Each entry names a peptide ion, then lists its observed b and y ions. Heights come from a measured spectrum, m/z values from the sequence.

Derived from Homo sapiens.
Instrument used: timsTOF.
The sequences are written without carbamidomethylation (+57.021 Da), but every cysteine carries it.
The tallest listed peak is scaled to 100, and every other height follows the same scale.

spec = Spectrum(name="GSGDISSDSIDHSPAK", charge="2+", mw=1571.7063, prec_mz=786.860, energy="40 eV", MZ=np.array([315.203, 317.109, 402.235, 430.193, 517.225, 539.294, 604.257, 654.321, 767.405, 854.437, 969.464, 1056.496, 1143.528]), ab=np.array([46.78, 100.00, 74.32, 49.54, 48.63, 19.26, 22.02, 62.40, 39.45, 77.98, 48.63, 42.21, 16.52]), ion=["y3", "b4", "y4", "b5", "b6", "y5", "b7", "y6", "y7", "y8", "y9", "y10", "y11"])

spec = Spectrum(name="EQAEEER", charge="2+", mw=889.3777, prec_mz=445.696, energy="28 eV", MZ=np.array([304.162, 433.204, 562.247, 633.284, 761.342]), ab=np.array([21.00, 21.00, 56.49, 100.00, 25.00]), ion=["y2", "y3", "y4", "y5", "y6"])

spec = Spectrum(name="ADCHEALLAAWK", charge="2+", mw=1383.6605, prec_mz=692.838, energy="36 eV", MZ=np.array([333.192, 404.229, 475.266, 484.161, 588.350, 613.203, 684.241, 701.434, 772.472, 797.325, 901.514, 910.409, 981.446, 1038.573, 1052.483]), ab=np.array([26.93, 3.46, 25.78, 8.84, 10.38, 100.00, 34.23, 27.69, 27.32, 19.62, 18.08, 20.39, 21.92, 12.70, 15.00]), ion=["y2", "y3", "y4", "b4", "y5", "b5", "b6", "y6", "y7", "b7", "y8", "b8", "b9", "y9", "b10"])